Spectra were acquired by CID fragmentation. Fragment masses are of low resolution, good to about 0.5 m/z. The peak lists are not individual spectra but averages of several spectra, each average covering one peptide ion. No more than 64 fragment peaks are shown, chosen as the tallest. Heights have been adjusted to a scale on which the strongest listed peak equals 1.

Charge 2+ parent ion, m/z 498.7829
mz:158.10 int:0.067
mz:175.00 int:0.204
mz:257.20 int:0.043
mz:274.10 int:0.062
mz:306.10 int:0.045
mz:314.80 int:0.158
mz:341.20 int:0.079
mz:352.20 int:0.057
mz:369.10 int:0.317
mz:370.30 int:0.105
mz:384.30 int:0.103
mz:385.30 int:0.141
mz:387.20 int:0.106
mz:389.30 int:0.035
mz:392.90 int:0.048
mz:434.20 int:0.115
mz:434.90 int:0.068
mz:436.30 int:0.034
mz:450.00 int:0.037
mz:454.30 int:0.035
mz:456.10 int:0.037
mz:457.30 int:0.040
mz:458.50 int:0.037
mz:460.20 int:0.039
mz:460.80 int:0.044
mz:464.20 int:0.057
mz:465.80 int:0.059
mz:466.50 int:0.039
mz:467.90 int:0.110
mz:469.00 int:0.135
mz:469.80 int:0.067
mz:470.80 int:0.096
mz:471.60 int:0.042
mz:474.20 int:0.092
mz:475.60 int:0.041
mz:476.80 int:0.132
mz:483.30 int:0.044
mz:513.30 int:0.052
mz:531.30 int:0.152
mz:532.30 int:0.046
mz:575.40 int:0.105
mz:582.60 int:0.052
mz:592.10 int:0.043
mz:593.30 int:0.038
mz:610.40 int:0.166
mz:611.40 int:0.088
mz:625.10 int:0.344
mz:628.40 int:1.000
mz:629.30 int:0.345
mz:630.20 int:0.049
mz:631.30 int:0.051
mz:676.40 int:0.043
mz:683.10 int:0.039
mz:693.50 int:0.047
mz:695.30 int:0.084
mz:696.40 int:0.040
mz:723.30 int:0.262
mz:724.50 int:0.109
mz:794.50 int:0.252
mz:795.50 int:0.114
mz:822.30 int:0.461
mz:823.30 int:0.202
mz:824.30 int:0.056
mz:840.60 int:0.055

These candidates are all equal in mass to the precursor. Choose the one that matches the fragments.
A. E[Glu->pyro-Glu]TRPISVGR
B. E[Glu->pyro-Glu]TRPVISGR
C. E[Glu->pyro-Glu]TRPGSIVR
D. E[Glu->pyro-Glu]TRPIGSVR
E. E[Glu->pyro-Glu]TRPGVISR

Choice C (E[Glu->pyro-Glu]TRPGSIVR).

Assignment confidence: 0.99
Explained peaks: 175.00 = y1 | 274.10 = y2 | 387.20 = y3 | 474.20 = y4 | 531.30 = y5 | 628.40 = y6 | 314.80 = y6^2 | 369.10 = b3 | 723.30 = b7 | 822.30 = b8 | 158.10 = y1-NH3 | 457.30 = y4-NH3 | 513.30 = y5-H2O | 434.20 = y8-H2O^2 | 352.20 = b3-NH3 | 341.20 = a3 | 695.30 = a7 | 370.30 = b3 M+1 | 532.30 = y5 M+1 | 629.30 = y6 M+1 | 823.30 = b8 M+1